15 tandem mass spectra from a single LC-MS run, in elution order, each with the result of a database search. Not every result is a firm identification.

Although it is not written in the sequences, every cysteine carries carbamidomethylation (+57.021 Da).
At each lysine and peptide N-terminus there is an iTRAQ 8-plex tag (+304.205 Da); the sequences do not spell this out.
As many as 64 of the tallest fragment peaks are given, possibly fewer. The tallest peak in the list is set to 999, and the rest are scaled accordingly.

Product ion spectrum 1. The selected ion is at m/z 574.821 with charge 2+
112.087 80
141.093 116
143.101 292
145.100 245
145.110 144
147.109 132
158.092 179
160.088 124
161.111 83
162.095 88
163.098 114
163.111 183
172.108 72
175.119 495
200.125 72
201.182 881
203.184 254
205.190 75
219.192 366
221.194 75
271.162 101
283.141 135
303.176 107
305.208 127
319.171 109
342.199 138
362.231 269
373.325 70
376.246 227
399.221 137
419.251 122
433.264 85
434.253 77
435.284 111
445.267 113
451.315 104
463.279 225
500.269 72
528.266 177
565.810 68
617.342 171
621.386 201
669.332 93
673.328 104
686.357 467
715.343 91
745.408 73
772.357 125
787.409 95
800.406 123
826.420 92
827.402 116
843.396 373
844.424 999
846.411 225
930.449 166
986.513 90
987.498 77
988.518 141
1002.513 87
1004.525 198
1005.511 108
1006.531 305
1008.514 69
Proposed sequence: GTPGQTGAR 99%
Monoisotopic mass: 1147.6252 Da | Intensity explained: 24% | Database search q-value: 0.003 | Specificity: one end was not made by the enzyme
Marked peaks: 175.119 (y1), 303.176 (y3), 686.357 (y7), 787.409 (y8), 362.231 (b1), 463.279 (b2), 617.342 (b4), 745.408 (b5), 158.092 (y1-NH3), 669.332 (y7-NH3), 445.267 (b2-H2O), 435.284 (a2), 565.810 (prec-H2O++), 283.141 (PGQ internal), 112.087 (imm R-NH3)

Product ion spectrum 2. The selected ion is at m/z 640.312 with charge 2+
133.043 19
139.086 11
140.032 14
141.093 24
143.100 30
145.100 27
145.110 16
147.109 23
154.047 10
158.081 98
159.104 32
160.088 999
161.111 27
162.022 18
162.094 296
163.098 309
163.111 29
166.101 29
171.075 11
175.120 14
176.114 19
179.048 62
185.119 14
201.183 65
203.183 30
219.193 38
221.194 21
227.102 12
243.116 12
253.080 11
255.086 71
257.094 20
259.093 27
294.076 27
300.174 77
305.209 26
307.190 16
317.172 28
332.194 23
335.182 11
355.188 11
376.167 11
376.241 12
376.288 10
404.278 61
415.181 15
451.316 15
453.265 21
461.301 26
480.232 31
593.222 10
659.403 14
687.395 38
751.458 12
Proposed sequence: VGPEPTTDC 65%
Marked peaks: 179.048 (y1), 294.076 (y2), 593.222 (y5), 404.278 (b1), 461.301 (b2), 687.395 (b4), 376.288 (a1), 659.403 (a4), 133.043 (imm C(cam)), 305.209 (cleaved tag)

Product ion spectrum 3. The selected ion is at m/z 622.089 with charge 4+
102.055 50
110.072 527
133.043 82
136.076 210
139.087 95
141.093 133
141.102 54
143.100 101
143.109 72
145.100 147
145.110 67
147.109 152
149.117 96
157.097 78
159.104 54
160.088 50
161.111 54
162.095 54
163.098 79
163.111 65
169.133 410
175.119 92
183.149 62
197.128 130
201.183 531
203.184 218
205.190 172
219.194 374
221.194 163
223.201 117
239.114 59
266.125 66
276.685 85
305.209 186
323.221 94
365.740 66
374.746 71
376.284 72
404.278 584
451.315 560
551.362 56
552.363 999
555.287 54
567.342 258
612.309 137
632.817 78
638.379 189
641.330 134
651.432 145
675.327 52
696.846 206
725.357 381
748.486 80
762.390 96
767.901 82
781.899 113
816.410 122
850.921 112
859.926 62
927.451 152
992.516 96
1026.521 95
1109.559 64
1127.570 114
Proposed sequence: VYACEVTHQGLSSPVTK as its M+1 isotope 99%
Monoisotopic mass: 2483.3304 Da | Intensity explained: 61% | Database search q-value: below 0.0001
Marked peaks: 451.315 (y1), 552.363 (y2), 276.685 (y2++), 651.432 (y3), 748.486 (y4), 374.746 (y4++), 404.278 (b1), 567.342 (b2), 638.379 (b3), 927.451 (b5), 1026.521 (b6), 1127.570 (b7), 632.817 (b8++), 696.846 (b9++), 725.357 (b10++), 781.899 (b11++), 365.740 (y4-H2O++), 1109.559 (b7-H2O), 816.410 (b12-H2O++), 859.926 (b13-H2O++), 376.284 (a1), 169.133 (PV-CO internal), 197.128 (PV internal), 239.114 (TH internal), 266.125 (HQ internal), 102.055 (imm E), 110.072 (imm H), 133.043 (imm C(cam)), 136.076 (imm Y), 305.209 (cleaved tag)

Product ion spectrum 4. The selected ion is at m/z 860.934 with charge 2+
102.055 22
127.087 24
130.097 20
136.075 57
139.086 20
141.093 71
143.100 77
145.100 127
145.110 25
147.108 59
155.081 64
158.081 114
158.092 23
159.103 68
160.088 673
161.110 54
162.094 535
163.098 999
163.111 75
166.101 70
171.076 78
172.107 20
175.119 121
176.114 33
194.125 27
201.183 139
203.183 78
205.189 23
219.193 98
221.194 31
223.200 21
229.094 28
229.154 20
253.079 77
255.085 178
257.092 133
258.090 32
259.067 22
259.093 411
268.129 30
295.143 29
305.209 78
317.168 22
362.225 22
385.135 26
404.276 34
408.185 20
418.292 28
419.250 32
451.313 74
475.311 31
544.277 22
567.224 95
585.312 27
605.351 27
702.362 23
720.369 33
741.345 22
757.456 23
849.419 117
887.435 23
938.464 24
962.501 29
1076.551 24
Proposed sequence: NSVDELNNNVEAV 60%
Marked peaks: 419.250 (b1), 605.351 (b3), 720.369 (b4), 849.419 (b5), 962.501 (b6), 1076.551 (b7), 741.345 (y7-H2O), 702.362 (b4-H2O), 102.055 (imm E), 305.209 (cleaved tag)

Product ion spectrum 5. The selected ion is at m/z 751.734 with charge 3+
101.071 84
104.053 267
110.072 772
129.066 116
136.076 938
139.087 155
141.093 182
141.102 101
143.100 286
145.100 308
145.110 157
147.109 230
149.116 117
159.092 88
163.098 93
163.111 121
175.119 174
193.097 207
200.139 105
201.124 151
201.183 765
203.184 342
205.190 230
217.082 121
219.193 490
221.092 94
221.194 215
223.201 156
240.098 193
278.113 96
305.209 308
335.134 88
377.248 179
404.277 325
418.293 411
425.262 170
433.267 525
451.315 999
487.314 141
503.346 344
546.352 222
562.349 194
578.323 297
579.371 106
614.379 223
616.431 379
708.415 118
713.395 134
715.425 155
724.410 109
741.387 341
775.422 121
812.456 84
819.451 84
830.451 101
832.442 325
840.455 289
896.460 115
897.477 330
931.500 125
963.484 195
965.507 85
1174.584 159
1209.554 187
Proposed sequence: LCYVGYNIEQEQK as its M+1 isotope 99%
Monoisotopic mass: 2251.1768 Da | Intensity explained: 33% | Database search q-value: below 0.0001
Marked peaks: 451.315 (y1), 579.371 (y2), 708.415 (y3), 965.507 (y5), 418.293 (b1), 578.323 (b2), 741.387 (b3), 840.455 (b4), 897.477 (b5), 1174.584 (b7), 562.349 (y2-NH3), 819.451 (y4-NH3), 713.395 (a3), 812.456 (a4), 335.134 (GYN internal), 101.071 (imm Q), 136.076 (imm Y), 305.209 (cleaved tag)

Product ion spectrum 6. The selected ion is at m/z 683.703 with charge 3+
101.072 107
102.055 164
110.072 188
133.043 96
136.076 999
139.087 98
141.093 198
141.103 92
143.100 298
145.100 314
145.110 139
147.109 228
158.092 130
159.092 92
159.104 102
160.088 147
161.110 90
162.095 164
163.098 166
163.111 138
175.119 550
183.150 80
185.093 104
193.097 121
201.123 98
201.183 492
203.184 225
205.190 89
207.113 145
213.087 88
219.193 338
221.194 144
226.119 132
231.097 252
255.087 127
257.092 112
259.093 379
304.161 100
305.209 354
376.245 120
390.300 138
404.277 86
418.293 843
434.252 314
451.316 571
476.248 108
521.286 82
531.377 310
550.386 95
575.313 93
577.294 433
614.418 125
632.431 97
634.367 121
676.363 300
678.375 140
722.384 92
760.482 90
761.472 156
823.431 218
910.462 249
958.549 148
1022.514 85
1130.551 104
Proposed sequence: ILTERGYSFVTTAER as its M+2 isotope 90%
Monoisotopic mass: 2046.1053 Da | Intensity explained: 39% | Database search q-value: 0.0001
Marked peaks: 175.119 (y1), 304.161 (y2), 476.248 (y4), 577.294 (y5), 676.363 (y6), 823.431 (y7), 910.462 (y8), 1130.551 (y10), 418.293 (b1), 531.377 (b2), 632.431 (b3), 761.472 (b4), 158.092 (y1-NH3), 614.418 (b3-H2O), 390.300 (a1), 102.055 (imm E), 136.076 (imm Y)

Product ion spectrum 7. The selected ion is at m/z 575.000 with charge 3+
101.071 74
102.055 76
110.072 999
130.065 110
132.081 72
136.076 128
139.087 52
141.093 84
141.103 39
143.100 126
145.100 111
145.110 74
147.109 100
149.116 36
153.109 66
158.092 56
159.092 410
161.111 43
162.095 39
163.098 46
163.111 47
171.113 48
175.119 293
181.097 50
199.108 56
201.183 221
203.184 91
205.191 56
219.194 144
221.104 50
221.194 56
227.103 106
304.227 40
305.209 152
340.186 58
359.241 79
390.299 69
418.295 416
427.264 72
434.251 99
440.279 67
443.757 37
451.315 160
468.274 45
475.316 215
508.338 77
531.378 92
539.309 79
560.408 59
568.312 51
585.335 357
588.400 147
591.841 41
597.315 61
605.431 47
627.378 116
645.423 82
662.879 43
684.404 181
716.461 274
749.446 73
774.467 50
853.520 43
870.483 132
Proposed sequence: LGLQHWVPELAR 99%
Monoisotopic mass: 1721.9884 Da | Intensity explained: 56% | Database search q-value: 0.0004 | Specificity: one end was not made by the enzyme
Marked peaks: 175.119 (y1), 359.241 (y3), 585.335 (y5), 684.404 (y6), 870.483 (y7), 418.295 (b1), 475.316 (b2), 588.400 (b3), 716.461 (b4), 853.520 (b5), 427.264 (b5++), 158.092 (y1-NH3), 390.299 (a1), 560.408 (a3), 171.113 (GL internal), 199.108 (PE-CO internal), 227.103 (PE internal), 340.186 (PEL internal), 101.071 (imm Q), 102.055 (imm E), 110.072 (imm H), 159.092 (imm W)

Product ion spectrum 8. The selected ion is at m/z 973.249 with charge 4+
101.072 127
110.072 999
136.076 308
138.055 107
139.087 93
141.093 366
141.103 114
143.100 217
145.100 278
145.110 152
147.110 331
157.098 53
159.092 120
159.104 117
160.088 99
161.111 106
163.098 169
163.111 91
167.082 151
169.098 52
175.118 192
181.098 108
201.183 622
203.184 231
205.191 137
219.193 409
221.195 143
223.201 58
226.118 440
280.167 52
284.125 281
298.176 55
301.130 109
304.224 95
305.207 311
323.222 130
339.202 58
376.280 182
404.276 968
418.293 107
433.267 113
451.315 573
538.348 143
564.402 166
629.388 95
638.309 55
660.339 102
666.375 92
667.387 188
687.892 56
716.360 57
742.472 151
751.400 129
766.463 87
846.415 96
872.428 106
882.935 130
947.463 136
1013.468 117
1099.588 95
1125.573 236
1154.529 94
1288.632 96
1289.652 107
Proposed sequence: VPQIPFGSSVHIEPYTELYHYSTSVITSSSTR as its M+3 isotope 90%
Monoisotopic mass: 3885.9732 Da | Intensity explained: 30% | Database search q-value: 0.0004
Marked peaks: 175.118 (y1), 638.309 (y6), 751.400 (y7), 1125.573 (y11), 1288.632 (y12), 404.276 (b1), 629.388 (b3), 742.472 (b4), 376.280 (a1), 339.202 (PQI internal), 101.072 (imm Q), 110.072 (imm H), 136.076 (imm Y)

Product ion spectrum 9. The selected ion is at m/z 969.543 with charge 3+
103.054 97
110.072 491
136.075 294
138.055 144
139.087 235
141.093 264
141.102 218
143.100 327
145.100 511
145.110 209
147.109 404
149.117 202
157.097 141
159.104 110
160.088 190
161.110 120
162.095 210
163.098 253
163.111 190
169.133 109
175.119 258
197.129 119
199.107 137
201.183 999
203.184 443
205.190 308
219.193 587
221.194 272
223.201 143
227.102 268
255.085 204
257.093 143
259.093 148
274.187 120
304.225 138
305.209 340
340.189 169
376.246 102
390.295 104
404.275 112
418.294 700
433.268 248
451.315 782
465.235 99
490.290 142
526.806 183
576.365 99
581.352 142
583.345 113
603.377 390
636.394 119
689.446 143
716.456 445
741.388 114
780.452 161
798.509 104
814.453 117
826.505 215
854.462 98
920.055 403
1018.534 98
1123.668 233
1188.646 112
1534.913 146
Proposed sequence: GITLHPELFSIDN(deam)GLLTPTMK 60% or GITLHPELFSIDNGLLTPTMK as its M+1 isotope 20%
Deamidation and a 13C precursor both add about 1 Da.
Marked peaks for the leading candidate: 451.315 (y1), 780.452 (y4), 576.365 (b3), 689.446 (b4), 826.505 (b5), 526.806 (b7++), 583.345 (b8++), 814.453 (b12++), 798.509 (a5), 110.072 (imm H), 305.209 (cleaved tag)

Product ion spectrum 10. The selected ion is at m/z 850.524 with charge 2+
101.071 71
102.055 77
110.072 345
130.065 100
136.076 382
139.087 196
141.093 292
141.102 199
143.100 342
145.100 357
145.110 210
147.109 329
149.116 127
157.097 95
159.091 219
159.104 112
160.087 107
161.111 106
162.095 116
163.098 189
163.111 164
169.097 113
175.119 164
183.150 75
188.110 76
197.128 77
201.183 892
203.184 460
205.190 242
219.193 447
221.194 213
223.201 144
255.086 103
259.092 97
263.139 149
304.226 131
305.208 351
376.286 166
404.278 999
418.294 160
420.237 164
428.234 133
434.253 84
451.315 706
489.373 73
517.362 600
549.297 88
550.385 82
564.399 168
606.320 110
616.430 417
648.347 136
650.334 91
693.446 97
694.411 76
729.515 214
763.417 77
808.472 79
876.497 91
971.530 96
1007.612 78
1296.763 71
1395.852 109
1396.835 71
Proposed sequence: VLVLYDEIK 50% or VLVLYDELK 50%
Leucine and isoleucine cannot be told apart here.
Marked peaks for the leading candidate: 451.315 (y1), 564.399 (y2), 693.446 (y3), 808.472 (y4), 971.530 (y5), 1296.763 (y8), 404.278 (b1), 517.362 (b2), 616.430 (b3), 729.515 (b4), 1007.612 (b6), 376.286 (a1), 489.373 (a2), 102.055 (imm E), 136.076 (imm Y)

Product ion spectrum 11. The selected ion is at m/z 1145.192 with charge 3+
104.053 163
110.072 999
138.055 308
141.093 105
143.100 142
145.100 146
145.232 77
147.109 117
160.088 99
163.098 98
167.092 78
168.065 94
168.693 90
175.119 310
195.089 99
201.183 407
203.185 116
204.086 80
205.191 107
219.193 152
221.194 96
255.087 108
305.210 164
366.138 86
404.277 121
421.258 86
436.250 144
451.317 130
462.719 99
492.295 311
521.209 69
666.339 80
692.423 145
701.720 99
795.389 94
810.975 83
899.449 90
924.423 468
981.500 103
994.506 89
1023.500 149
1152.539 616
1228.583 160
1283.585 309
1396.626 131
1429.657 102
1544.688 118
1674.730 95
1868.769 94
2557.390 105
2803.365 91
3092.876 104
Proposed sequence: MTEEEVEMLVAGHEDSNGCINYEAFVR 99%
Monoisotopic mass: 3432.5579 Da | Intensity explained: 51% | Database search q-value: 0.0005
Marked peaks: 175.119 (y1), 421.258 (y3), 492.295 (y4), 1228.583 (y10), 1429.657 (y12), 1544.688 (y13), 436.250 (b1), 666.339 (b3), 795.389 (b4), 924.423 (b5), 1023.500 (b6), 1152.539 (b7), 1283.585 (b8), 994.506 (y8-NH3), 167.092 (GH-CO internal), 195.089 (GH internal), 104.053 (imm M), 110.072 (imm H)

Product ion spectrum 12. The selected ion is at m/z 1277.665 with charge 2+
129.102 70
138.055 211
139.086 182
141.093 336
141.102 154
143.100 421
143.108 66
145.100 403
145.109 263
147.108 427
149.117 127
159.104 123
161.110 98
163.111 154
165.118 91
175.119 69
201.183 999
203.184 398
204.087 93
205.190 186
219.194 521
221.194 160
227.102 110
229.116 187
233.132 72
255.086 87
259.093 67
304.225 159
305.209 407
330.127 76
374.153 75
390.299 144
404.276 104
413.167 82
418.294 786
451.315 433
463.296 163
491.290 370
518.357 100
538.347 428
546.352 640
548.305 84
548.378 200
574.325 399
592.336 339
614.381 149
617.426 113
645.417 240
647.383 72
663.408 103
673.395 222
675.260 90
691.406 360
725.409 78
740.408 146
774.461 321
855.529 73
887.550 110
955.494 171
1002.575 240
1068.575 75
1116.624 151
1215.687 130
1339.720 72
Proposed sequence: WTVPEGEFDSFVIQYK as its M+1 isotope 60% or WTVPEGEFDSFVIQ(deam)YK 15%
Deamidation and a 13C precursor both add about 1 Da.
Marked peaks for the leading candidate: 451.315 (y1), 614.381 (y2), 855.529 (y4), 491.290 (b1), 592.336 (b2), 691.406 (b3), 725.409 (y3-NH3), 574.325 (b2-H2O), 673.395 (b3-H2O), 463.296 (a1), 663.408 (a3), 305.209 (cleaved tag)

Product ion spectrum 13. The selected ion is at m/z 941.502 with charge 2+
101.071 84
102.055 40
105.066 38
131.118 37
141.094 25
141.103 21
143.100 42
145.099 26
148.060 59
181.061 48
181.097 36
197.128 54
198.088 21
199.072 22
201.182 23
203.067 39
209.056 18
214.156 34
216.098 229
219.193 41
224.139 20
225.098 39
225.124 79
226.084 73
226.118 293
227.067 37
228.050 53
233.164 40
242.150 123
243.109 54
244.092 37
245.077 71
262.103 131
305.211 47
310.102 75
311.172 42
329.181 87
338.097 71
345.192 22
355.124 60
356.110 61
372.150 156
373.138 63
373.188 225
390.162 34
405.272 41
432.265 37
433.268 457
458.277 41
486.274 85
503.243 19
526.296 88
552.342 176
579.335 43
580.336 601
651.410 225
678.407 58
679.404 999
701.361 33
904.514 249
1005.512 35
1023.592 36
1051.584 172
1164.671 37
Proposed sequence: QFVPQFISQLQNE 99%
Monoisotopic mass: 1880.9939 Da | Intensity explained: 77% | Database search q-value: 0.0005 | Specificity: one end was not made by the enzyme
Marked peaks: 148.060 (y1), 262.103 (y2), 390.162 (y3), 503.243 (y4), 433.268 (b1), 580.336 (b2), 679.404 (b3), 904.514 (b5), 1051.584 (b6), 1164.671 (b7), 244.092 (y2-H2O), 245.077 (y2-NH3), 372.150 (y3-H2O), 373.138 (y3-NH3), 405.272 (a1), 552.342 (a2), 651.410 (a3), 1023.592 (a6), 197.128 (VP internal), 198.088 (SQ-H2O internal), 214.156 (QL-CO internal), 216.098 (SQ internal), 226.118 (PQ internal), 242.150 (QL internal), 243.109 (QN internal), 311.172 (ISQ-H2O internal), 329.181 (ISQ internal), 373.188 (PQF internal), 701.361 (PQFISQ internal), 101.071 (imm Q), 102.055 (imm E), 305.211 (cleaved tag)

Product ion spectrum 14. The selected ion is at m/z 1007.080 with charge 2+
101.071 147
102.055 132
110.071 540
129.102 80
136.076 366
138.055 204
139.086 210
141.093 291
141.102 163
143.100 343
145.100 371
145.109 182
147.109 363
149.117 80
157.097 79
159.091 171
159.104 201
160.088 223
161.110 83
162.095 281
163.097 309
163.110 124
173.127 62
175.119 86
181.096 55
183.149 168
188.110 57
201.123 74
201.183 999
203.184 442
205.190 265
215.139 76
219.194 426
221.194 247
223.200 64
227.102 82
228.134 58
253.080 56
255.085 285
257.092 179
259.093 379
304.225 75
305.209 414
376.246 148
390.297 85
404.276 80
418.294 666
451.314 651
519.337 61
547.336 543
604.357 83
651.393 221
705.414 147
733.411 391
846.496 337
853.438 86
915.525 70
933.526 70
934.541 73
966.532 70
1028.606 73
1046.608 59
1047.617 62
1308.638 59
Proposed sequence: LEWLSLLSDAEK as its M+1 isotope 99%
Monoisotopic mass: 2011.1451 Da | Intensity explained: 31% | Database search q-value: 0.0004
Marked peaks: 451.314 (y1), 651.393 (y3), 966.532 (y6), 418.294 (b1), 547.336 (b2), 733.411 (b3), 846.496 (b4), 933.526 (b5), 1046.608 (b6), 915.525 (b5-H2O), 1028.606 (b6-H2O), 390.297 (a1), 519.337 (a2), 705.414 (a3), 102.055 (imm E), 159.091 (imm W), 305.209 (cleaved tag), 1047.617 (b6 13C)

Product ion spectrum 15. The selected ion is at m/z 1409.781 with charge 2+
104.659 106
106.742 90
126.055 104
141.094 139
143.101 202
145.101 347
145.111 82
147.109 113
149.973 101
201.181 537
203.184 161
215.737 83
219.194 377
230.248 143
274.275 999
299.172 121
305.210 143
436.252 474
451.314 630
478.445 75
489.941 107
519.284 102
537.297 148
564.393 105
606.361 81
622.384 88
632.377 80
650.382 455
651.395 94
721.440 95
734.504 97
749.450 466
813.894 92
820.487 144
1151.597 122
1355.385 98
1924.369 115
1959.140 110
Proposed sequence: MTLVASEDYGDTLAAIQGLLK as its M+1 isotope 90%
Monoisotopic mass: 2816.5455 Da | Intensity explained: 40% | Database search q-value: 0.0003
Marked peaks: 451.314 (y1), 734.504 (y4), 436.252 (b1), 537.297 (b2), 650.382 (b3), 749.450 (b4), 820.487 (b5), 1151.597 (b8), 519.284 (b2-H2O), 632.377 (b3-H2O), 622.384 (a3), 299.172 (IQG internal), 305.210 (cleaved tag)

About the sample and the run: Sample source (organism): Homo sapiens. The sample: material: uterosacral ligament connective tissue. Proteolytic enzyme: trypsin. The instrument used was Q Exactive.